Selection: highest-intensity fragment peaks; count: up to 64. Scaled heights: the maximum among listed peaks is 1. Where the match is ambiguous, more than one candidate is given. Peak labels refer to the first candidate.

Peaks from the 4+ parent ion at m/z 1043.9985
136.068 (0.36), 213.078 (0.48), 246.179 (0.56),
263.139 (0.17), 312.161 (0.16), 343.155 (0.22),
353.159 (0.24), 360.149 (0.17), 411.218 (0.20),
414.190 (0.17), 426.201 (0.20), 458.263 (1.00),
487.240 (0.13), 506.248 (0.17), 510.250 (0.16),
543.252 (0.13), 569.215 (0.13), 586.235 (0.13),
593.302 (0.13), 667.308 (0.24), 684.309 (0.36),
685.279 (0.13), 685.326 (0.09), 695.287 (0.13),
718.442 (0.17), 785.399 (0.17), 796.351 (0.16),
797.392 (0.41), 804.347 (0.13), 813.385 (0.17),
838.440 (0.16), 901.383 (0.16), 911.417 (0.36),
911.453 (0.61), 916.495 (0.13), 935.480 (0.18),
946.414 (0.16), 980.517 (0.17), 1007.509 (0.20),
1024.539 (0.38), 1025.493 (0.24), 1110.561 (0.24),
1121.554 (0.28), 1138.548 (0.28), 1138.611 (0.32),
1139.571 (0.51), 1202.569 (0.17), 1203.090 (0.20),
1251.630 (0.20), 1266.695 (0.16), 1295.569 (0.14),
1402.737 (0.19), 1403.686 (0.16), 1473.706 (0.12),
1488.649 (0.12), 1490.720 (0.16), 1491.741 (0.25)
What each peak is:
246.179: y2
458.263: y4
980.517: y8
510.250: b5
797.392: b7
911.417: b8
1138.548: b10
593.302: b6-H2O
1403.686: b13-H2O
1490.720: b14-H2O
1110.561: a10
426.201: int(YVY)
586.235: int(VYYC[Carbamidomethyl])
Interpretation: IPDPSTWNLNPDASYVYYC[Carbamidomethyl]ANETVHGVEFDFIPDVK [tentative]
Precursor neutral mass: 4171.965 Da

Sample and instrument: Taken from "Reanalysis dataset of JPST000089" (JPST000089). Origin (species): Homo sapiens. Fibroblast protein digest analysed without prefractionation on a 2 m monolithic silica C18 capillary column, TripleTOF 5600; searched with ProteinPilot, X!Tandem and Comet against UniProt/Swiss-Prot human, 1% FDR by target-decoy. The sample: strain: TIG-120; material: dermal fibroblast cells. The digesting enzyme was trypsin. Mass spectrometer: TripleTOF 5600.